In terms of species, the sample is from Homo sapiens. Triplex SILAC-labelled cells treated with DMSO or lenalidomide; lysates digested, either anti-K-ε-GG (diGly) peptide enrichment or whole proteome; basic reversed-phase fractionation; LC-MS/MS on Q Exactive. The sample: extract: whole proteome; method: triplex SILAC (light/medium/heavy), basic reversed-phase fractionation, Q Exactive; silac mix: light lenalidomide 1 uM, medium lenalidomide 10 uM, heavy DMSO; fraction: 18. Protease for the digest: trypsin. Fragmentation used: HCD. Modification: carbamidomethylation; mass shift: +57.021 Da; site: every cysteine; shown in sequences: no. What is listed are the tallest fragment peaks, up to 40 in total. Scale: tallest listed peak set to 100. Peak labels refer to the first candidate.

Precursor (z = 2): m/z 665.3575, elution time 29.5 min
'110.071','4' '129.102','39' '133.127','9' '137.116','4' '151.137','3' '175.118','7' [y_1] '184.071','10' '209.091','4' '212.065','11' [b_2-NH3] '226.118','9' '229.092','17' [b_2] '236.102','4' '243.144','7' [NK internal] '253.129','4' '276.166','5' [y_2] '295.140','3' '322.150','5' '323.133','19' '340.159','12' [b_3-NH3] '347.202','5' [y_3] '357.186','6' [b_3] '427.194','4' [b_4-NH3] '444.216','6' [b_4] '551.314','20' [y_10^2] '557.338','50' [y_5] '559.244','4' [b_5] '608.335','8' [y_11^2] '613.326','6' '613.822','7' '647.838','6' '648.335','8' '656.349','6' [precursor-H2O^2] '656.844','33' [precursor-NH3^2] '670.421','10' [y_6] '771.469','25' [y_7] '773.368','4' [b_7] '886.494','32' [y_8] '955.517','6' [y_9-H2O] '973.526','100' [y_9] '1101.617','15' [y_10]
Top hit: NNKSDTLPLATR, almost certain, 99%
Organism: Homo sapiens | Precursor neutral mass: 1328.700 Da | Order not shown by the fragments: P8-L9